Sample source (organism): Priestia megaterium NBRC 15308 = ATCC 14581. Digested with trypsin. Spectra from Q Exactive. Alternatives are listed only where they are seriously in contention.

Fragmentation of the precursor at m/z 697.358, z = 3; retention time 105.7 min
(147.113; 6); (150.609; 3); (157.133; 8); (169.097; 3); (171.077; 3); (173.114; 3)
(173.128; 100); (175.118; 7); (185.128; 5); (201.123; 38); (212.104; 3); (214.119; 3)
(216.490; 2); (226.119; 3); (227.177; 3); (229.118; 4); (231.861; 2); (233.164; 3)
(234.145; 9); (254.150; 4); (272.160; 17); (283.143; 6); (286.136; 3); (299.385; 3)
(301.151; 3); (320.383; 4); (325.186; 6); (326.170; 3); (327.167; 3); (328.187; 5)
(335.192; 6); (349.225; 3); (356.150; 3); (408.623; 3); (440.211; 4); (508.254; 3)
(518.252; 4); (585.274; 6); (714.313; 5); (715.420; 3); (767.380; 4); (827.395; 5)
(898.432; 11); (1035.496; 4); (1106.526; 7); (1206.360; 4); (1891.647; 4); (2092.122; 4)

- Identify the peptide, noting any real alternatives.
  SIAAATGIDALAHAIECFTSK (very strong, 99%)

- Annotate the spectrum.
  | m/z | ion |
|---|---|
| 147.113 | y1 |
| 157.133 | int. IA-CO |
| 173.128 | a2 |
| 185.128 | int. IA |
| 201.123 | b2 |
| 214.119 | int. AAA |
| 229.118 | int. ID |
| 234.145 | y2 |
| 254.150 | b3-H2O |
| 272.160 | b3 |
| 301.151 | int. AATG |
| 325.186 | b4-H2O |
| 335.192 | y3 |
| 518.252 | y9++ |
| 585.274 | y5 |
| 714.313 | y6 |
| 827.395 | y7 |
| 898.432 | y8 |
| 1035.496 | y9 |
| 1106.526 | y10 |

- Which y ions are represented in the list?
  y1, y2, y3, y5, y6, y7, y8, y9 and y10.

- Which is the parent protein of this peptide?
  Iron-containing alcohol dehydrogenase family protein (BG04_2542, A0A0B6AHW1), residues 186 to 206.

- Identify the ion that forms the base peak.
  m/z 173.128 = a2; the first 2 residues (SI), charge 1+, minus CO.